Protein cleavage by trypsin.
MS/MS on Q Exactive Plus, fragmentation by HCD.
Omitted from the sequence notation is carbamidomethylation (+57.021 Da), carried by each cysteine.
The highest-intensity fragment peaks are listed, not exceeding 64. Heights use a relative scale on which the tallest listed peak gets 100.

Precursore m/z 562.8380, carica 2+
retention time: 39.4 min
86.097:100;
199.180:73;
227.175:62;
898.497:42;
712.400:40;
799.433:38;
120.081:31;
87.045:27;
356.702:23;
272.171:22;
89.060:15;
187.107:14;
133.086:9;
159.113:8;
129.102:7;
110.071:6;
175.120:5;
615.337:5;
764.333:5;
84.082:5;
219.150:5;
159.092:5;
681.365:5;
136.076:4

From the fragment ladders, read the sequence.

The precursor ion at m/z 562.8380 carries charge 2+, so its neutral mass is 1123.661 Da.

Starting from water plus a proton (19.018), the y series reads from the C-terminus:
y1 175.120: +156.102 = R
y2 272.171: +97.051 = P
y(n) 615.337: +343.166 = a gap that this step does not resolve
y(n) 712.400: +97.063 = P
y(n) 799.433: +87.033 = S
y(n) 898.497: +99.064 = V
Step from the final y ion to the whole peptide (MH+): 226.17 = a mass that would fit L/I + L/I

The steps fix (226.17 Da)VSP(343.166 Da)PR, where a mass stands for residues that they leave open.

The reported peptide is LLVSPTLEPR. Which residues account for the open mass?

- LL: calculated 226.168, observed 226.17
- TLE: calculated 343.174, observed 343.166
The whole peptide comes to 1123.660 Da, against 1123.661 measured.

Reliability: 99%
Annotation: 86.097 = L/I immonium, 199.180 = a2, 227.175 = b2, 898.497 = y8, 712.400 = y6, 799.433 = y7, 356.702 = y6²⁺, 272.171 = y2, 187.107 = VS internal, 159.113 = VS-CO internal, 175.120 = y1, 615.337 = y5